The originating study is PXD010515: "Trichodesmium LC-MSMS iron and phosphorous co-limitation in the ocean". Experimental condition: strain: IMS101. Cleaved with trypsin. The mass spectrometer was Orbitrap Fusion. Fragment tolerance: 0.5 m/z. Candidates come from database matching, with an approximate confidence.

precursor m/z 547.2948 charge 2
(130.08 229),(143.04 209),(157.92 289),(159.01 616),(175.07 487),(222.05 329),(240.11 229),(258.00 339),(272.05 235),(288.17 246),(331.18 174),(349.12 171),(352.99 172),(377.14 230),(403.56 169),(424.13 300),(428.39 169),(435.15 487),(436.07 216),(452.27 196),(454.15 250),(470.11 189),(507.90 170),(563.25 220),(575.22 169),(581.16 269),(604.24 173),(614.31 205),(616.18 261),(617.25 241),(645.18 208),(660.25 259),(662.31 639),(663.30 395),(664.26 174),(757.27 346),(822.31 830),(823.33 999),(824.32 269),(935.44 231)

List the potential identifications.
TGLC[+57.0215]NLFLR (prob. 99%)

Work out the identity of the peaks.
y1-NH3 = 157.92; b2 = 159.01; y1 = 175.07; b3 = 272.05; y2 = 288.17; y3 = 435.15; y5 = 662.31; y6 = 822.31; y7 = 935.44